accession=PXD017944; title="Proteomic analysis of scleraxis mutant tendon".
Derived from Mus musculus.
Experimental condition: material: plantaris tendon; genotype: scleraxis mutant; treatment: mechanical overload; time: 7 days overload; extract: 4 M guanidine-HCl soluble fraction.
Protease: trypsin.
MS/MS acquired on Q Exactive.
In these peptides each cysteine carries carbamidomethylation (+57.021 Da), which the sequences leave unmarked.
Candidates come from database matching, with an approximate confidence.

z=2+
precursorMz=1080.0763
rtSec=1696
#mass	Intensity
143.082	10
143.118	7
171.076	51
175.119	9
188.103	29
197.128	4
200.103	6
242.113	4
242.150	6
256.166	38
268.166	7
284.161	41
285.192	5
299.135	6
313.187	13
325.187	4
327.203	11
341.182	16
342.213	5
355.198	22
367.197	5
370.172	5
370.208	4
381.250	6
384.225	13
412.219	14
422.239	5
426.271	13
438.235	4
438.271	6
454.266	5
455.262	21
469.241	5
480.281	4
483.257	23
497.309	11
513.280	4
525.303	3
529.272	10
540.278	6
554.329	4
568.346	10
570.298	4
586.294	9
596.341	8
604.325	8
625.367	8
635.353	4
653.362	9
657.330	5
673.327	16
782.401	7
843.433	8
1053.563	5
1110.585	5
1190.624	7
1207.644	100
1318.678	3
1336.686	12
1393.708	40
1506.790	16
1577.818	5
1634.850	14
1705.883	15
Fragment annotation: 175.119: y1+, 529.272: y5+, 586.294: y6+, 673.327: y7+, 843.433: y9+, 1053.563: y11+, 1110.585: y12+, 1207.644: y13+, 604.325: y13++, 1336.686: y14+, 1393.708: y15+, 1506.790: y16+, 1577.818: y17+, 1634.850: y18+, 1705.883: y19+, 284.161: b3+, 341.182: b4+, 454.266: b5+, 525.303: b6+, 653.362: b8+, 1190.624: y13-NH3+, 1318.678: y14-H2O+, 635.353: b8-H2O+, 143.118: a2+, 256.166: a3+, 313.187: a4+, 426.271: a5+, 497.309: a6+, 625.367: a8+, 143.082: int(P(+15.99)G-CO), 171.076: int(P(+15.99)G), 200.103: int(AGA), 242.113: int(P(+15.99)GA), 242.150: int(GIA), 268.166: int(GPL), 325.187: int(GPLG), 355.198: int(P(+15.99)GIA), 381.250: int(PLGI), 412.219: int(P(+15.99)GIAG), 422.239: int(PGPLG), 483.257: int(P(+15.99)GIAGA)
Call: GLP(+15.99)GIAGALGEPGPLGISGP(+15.99)P(+15.99)GAR (65%)